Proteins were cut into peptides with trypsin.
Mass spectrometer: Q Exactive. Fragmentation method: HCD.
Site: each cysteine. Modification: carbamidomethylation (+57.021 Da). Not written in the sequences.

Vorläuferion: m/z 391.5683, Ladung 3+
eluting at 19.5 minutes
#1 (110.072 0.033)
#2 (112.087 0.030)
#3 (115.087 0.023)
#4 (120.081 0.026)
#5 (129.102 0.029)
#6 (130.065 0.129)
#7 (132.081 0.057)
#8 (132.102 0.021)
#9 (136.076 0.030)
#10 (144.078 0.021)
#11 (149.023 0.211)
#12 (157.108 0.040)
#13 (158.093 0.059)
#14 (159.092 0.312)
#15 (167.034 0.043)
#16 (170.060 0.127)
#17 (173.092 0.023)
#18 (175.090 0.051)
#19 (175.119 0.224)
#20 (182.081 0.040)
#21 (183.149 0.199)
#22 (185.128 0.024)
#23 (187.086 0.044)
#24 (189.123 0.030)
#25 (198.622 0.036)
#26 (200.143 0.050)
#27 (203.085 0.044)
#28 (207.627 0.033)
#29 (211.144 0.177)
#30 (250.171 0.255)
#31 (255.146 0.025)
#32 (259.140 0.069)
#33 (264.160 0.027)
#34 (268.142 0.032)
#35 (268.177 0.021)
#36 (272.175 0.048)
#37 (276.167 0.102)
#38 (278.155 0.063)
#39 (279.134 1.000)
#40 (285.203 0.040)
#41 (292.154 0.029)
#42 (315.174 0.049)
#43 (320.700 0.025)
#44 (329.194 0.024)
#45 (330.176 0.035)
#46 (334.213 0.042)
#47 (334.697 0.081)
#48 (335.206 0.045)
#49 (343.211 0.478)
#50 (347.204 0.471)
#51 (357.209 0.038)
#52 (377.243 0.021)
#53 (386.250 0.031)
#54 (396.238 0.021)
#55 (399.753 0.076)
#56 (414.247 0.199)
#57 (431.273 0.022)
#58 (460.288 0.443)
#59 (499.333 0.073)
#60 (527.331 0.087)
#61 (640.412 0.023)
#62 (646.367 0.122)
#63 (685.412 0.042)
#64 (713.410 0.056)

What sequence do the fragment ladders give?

The neutral mass of the precursor (m/z 391.5683, 3+) is 1171.683 Da.

Reading from the C-terminal end, the y series starts at water plus a proton (19.018):
y1 175.119: +156.101 = R
y2 276.167: +101.048 = T
y3 347.204: +71.037 = A
y4 460.288: +113.084 = L/I
y5 646.367: +186.079 = W
Remainder from the last y ion to MH+: 526.32 = unidentified residues

The b ions, taken from the N-terminus, build up from a proton (1.007):
b2 285.203: +284.196 = possibly K + R
b3 414.247: +129.044 = E
b4 527.331: +113.084 = L/I
b5 713.410: +186.079 = W

Sequence with mass gaps: (284.196 Da)ELWLATR. L stands for leucine or isoleucine, which have the same mass.

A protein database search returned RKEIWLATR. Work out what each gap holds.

RK weighs 284.196, for the gap of 284.196.
Whole peptide: calculated 1171.683 Da, measured 1171.683.

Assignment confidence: 99%
Annotated peaks: 112.09 [Imm-R-NH3]; 157.11 [y1-H2O]; 158.09 [y1-NH3]; 159.09 [Imm-W]; 175.12 [y1]; 198.62 [b3-H2O 2+]; 207.63 [b3 2+]; 259.14 [y2-NH3]; 268.18 [b2-NH3]; 276.17 [y2]; 285.20 [b2]; 315.17 [y5-NH3 2+]; 329.19 [y3-H2O]; 330.18 [y3-NH3]; 347.20 [y3]; 357.21 [b5 2+]; 386.25 [a3]; 396.24 [b3-H2O]; 414.25 [b3]; 460.29 [y4]; 499.33 [a4]; 527.33 [b4]; 646.37 [y5]; 685.41 [a5]; 713.41 [b5]